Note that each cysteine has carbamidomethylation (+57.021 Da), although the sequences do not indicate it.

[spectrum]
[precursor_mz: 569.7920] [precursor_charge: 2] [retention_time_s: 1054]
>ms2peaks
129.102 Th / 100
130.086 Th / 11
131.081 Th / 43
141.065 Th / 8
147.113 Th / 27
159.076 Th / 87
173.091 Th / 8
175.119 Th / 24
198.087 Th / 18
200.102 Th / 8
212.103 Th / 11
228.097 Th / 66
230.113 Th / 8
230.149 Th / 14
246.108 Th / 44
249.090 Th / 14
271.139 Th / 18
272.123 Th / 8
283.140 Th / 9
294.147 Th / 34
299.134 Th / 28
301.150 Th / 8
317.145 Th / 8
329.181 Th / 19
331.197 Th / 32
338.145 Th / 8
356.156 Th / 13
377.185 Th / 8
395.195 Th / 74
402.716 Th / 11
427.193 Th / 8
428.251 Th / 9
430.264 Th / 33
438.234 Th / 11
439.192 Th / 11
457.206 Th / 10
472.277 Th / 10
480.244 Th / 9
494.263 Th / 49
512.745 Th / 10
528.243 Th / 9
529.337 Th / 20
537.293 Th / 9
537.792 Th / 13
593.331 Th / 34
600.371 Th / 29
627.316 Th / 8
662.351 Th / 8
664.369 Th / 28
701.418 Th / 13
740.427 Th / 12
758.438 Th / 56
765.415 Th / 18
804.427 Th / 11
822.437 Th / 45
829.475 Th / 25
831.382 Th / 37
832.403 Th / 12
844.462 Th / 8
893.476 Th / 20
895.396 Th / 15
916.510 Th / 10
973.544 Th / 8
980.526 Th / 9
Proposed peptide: TGSAGTAVVTM[+15.9949]K
Reliability: very strong, 99%
Modifications: oxidation on M11 | Chemical formula: C46H83N13O18S | Mass error: -0.5 ppm | Backbone bonds with an ion: 10 of 11 | Species: Homo sapiens | Residues whose order the peaks leave open: T1-G2
Assigned peaks: y1 (147.113), y2 (294.147), y3 (395.195), y4 (494.263), y5 (593.331), y6 (664.369), y7 (765.415), y8 (822.437), y9 (893.476), b2 (159.076), b3 (246.108), b4 (317.145), y1-H2O (129.102), y1-NH3 (130.086), y2-CH4SO (230.149), y3-CH4SO (331.197), y3-H2O (377.185), y4-CH4SO (430.264), y5-CH4SO (529.337), y6-CH4SO (600.371), y7-CH4SO (701.418), y8-CH4SO (758.438), y8-H2O (804.427), y8-H2O++ (402.716), y9-CH4SO (829.475), y9-H2O++ (438.234), y10-CH4SO (916.510), b2-H2O (141.065), b3-H2O (228.097), b4-H2O (299.134), b5-H2O (356.156), b6-H2O (457.206), b7-H2O (528.243), a2 (131.081), precursor-CH4SO++ (537.792), internal TA (173.091), internal AGT-H2O (212.103), internal AGT (230.113), internal TM[+15.9949] (249.090), internal AGTA (301.150), internal GTAV (329.181)

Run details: The sample was obtained from Homo sapiens. Peptide fragmentation: HCD.